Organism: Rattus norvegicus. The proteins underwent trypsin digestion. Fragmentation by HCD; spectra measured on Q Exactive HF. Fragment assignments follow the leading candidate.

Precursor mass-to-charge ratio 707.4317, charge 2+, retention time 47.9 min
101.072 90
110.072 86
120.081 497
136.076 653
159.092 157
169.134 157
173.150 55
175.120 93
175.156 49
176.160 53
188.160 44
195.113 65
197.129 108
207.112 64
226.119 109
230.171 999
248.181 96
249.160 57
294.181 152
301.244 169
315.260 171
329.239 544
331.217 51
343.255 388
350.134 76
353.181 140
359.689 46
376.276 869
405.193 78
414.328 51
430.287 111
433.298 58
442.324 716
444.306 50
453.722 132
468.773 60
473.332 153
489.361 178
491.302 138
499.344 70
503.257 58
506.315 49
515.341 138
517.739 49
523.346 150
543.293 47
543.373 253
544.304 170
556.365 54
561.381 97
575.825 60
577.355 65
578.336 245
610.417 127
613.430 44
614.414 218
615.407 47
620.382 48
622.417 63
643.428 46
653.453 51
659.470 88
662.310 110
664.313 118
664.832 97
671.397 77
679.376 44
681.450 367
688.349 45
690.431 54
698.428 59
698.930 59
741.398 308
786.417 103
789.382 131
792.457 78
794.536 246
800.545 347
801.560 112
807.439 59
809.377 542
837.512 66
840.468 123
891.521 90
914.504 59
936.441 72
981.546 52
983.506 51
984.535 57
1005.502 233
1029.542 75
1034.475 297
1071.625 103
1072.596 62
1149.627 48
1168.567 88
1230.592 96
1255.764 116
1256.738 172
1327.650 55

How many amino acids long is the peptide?
8 residues long.

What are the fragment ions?
mz,ion
230.171,intact tag
376.276,y1
120.081,immonium F
343.255,b1
315.260,a1
523.346,y2
430.287,b2
891.521,b6
101.072,immonium Q
792.457,b5
837.512,y5
577.355,b3
622.417,y3
698.930,prec-H2O^2+i
698.428,prec-H2O^2
506.315,y2-NH3

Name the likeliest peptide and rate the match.
1. [TMT6plex]-LSFSQVFK[TMT6plex], probability 0.98
Likely also present: [TMT6plex]-SQGC[Carbamidomethyl]FPVYLVYSDK[TMT6plex], 3+, precursor 707.71. Ions: y2 491.302, y3 578.336, y4 741.398, y5 840.468, b7 1005.502, b8 1168.567